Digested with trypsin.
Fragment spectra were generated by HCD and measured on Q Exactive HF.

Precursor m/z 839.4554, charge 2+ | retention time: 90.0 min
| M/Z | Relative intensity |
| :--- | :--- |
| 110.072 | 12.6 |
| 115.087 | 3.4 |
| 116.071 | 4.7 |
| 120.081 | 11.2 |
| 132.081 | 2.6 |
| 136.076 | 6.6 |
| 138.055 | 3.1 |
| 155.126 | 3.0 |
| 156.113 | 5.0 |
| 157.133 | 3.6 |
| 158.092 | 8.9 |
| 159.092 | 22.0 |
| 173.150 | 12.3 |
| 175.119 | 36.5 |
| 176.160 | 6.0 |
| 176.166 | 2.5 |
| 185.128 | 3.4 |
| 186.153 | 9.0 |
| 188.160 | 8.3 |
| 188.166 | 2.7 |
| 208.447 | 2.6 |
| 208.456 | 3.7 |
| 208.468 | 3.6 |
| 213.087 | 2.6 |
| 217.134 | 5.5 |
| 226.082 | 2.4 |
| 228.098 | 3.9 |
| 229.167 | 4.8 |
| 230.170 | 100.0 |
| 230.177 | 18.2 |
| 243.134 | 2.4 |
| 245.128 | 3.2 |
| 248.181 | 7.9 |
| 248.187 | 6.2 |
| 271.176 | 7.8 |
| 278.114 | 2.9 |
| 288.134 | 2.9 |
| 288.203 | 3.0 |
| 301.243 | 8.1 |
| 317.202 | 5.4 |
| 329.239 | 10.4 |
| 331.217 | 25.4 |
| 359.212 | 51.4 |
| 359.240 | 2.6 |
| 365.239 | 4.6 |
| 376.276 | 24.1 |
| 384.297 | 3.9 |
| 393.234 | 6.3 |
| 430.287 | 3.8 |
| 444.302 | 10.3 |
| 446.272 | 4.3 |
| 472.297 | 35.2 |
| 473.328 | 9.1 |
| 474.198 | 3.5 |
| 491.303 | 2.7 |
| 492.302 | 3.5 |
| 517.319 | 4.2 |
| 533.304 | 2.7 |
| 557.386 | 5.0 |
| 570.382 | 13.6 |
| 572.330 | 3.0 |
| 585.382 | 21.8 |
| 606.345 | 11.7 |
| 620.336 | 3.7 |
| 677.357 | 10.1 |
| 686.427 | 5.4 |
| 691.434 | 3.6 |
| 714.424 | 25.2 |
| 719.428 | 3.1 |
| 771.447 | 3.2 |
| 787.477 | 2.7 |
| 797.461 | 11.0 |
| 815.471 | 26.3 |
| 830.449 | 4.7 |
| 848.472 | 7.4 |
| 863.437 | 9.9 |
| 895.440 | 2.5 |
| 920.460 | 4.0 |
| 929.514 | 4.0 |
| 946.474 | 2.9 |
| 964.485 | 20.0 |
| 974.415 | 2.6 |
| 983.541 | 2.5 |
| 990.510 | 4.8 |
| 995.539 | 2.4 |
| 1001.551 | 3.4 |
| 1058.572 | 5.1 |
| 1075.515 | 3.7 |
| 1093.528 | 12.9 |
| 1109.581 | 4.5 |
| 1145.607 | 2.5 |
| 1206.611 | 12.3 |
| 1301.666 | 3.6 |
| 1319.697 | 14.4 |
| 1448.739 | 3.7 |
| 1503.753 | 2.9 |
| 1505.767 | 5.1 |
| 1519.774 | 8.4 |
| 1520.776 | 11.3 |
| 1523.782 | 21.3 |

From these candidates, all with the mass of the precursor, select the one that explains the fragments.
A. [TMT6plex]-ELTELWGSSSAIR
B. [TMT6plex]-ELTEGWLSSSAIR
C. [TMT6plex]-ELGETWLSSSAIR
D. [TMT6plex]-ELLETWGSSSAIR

D fits best.

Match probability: 99%
Peak assignments: intact tag at 230.170, b1 at 359.212, y1 at 175.119, b2 at 472.297, b5 at 815.471, a1 at 331.217, b4 at 714.424, imm W at 159.092, b3 at 585.382, y9 at 964.485, y12 at 1319.697, y10 at 1093.528, y11 at 1206.611, b5-H2O at 797.461, a2 at 444.302, y7 at 677.357, y8 at 863.437, y1-NH3 at 158.092, y2-NH3 at 271.176, a4 at 686.427, b7 at 1058.572, a3 at 557.386, prec-H2O 2+ at 830.449, y4 at 446.272, y10-H2O at 1075.515, y6 at 620.336, internal AI-CO at 157.133, b10-H2O at 1301.666, internal ETWG at 474.198, internal AI at 185.128, b6 at 1001.551, y2 at 288.203, y9-H2O at 946.474, internal TW at 288.134, y5 at 533.304, a5 at 787.477, y3 at 359.240, b6-H2O at 983.541, b8 at 1145.607, internal LE at 243.134